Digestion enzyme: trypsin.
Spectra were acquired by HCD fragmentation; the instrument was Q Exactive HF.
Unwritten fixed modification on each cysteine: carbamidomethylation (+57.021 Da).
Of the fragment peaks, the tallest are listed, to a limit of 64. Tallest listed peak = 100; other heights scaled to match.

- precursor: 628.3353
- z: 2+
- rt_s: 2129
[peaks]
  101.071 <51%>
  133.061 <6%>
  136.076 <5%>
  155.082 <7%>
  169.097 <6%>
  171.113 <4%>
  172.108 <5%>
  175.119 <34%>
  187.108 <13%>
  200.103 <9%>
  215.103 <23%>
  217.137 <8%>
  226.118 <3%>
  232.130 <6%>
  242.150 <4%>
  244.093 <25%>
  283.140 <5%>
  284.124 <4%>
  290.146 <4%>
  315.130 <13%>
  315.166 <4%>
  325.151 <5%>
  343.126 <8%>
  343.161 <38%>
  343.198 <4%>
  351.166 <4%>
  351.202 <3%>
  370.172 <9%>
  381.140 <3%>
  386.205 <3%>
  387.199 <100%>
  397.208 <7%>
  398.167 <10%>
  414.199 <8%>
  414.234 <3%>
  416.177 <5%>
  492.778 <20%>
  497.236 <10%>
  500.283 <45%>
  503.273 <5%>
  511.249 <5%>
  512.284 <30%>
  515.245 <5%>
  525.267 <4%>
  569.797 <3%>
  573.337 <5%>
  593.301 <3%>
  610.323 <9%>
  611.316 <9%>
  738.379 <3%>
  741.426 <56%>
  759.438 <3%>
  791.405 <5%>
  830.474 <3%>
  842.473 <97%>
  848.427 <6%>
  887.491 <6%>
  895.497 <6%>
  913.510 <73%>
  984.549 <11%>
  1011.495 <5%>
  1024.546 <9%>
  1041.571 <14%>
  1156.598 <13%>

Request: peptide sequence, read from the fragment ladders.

The precursor at m/z 628.3353 with charge 2+ has a neutral mass of 1254.656 Da.

Beginning at water plus a proton (19.018), read the y ions from the C-terminus:
y1 175.119: +156.101 = R
y2 290.146: +115.027 = D
y3 387.199: +97.053 = P
y4 500.283: +113.084 = L/I
y6 741.426: +241.143 = perhaps L/I + Q (order unknown)
y7 842.473: +101.047 = T
y8 913.510: +71.037 = A
y9 1041.571: +128.061 = Q
y10 1156.598: +115.027 = possibly D
Intact peptide (MH+) less the final y ion: 99.07 = V

Starting from a proton (1.007), the b series reads from the N-terminus:
b2 215.103: +214.096 = perhaps D + V (order unknown)
b3 343.161: +128.058 = Q
b4 414.199: +71.038 = A
b5 515.245: +101.046 = T

Combined: V[gap 115.027]QAT[gap 241.143]LPDR. These steps give only the mass of each gap. L = Leu or Ile.

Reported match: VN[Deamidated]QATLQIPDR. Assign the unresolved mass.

- N[Deamidated]: calculated 115.027, observed 115.027
- LQ: calculated 241.143, observed 241.143
Calculated mass 1254.657 Da; observed 1254.656 Da.

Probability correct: 99%
Fragment matches:
ion	m/z
y3	387.199
y7	842.473
y8	913.510
y6	741.426
immonium Q	101.071
y4	500.283
b3	343.161
y1	175.119
y9-H2O²⁺	512.284
N[Deamidated]Q internal	244.093
b2	215.103
y9	1041.571
a2	187.108
N[Deamidated]QA internal	315.130
y10	1156.598
b5-H2O	497.236
b6-H2O	610.323
y9-NH3	1024.546
QA internal	200.103
y5-NH3	611.316
y3-NH3	370.172
b4	414.199
y8-H2O	895.497
QA-CO internal	172.108
b3-H2O	325.151
b5	515.245
N[Deamidated]QAT internal	416.177
LQ internal	242.150
a3	315.166
TLQ internal	343.198
y2	290.146
a4	386.205
b7-H2O	738.379
y10-H2O²⁺	569.797
QATL internal	414.234